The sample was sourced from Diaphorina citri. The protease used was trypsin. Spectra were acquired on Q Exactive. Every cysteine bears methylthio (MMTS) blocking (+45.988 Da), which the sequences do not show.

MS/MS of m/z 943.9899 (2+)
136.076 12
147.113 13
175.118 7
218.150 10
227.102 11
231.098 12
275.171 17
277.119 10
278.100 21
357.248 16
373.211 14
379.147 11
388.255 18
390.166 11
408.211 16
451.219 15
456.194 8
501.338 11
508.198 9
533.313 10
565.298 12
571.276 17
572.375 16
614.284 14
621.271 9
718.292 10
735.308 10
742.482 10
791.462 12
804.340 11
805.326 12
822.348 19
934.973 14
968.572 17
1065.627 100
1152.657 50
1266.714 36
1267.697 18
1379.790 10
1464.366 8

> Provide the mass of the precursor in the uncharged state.
1885.965 Da, found by subtracting 1.00728 from the m/z and multiplying the difference by 2.

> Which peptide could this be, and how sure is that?
CKTELNSPPEAVALLGAK (confidence 0.99)

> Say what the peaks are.
147.113 -> y1 +K | 218.150 -> y2 +A | 275.171 -> y3 +G | 388.255 -> y4 +L | 501.338 -> y5 +L | 572.375 -> y6 +A | 742.482 -> y8 +AV | 968.572 -> y10 +PE | 1065.627 -> y11 +P | 533.313 -> y11 2+ | 1152.657 -> y12 +S | 1266.714 -> y13 +N | 1379.790 -> y14 +L | 278.100 -> b2 +CK | 379.147 -> b3 +T | 621.271 -> b5 +EL | 735.308 -> b6 +N | 822.348 -> b7 +S | 718.292 -> b6-NH3 | 804.340 -> b7-H2O | 805.326 -> b7-NH3 | 934.973 -> precursor-H2O 2+ | 227.102 -> int PE | 231.098 -> int TE | 565.298 -> int PPEAVA

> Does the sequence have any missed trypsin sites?
1 missed: after K2.

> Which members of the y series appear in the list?
y1, y2, y3, y4, y5, y6, y8, y10, y11, y12, y13 and y14.

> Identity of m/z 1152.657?
m/z 1152.657 corresponds to y12, i.e. the last 12 residues (SPPEAVALLGAK), charge 1+.

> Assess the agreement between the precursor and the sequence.
By calculation the m/z is 943.9894, which means an error of +0.6 ppm.